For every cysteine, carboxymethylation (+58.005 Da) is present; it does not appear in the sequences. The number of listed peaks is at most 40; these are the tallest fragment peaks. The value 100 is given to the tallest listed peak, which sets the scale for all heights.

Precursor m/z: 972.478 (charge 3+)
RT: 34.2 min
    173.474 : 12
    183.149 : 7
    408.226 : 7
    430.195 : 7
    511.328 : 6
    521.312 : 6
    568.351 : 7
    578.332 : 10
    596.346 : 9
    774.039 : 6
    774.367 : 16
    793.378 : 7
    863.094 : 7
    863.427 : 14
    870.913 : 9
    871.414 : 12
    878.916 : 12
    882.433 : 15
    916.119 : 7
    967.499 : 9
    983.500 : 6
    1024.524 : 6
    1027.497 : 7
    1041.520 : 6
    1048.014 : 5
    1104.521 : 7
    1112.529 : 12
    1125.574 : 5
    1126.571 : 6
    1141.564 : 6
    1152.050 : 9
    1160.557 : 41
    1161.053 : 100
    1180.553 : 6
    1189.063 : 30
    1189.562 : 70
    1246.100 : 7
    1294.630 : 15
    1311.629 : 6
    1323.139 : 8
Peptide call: unassigned

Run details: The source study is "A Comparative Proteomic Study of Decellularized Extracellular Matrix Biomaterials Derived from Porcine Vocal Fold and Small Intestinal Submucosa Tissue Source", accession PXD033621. The sample was prepared from Sus scrofa. The sample: material: vocal fold; treatment: decellularized. The enzyme used for digestion was trypsin. Mass spectrometer used: Orbitrap Fusion.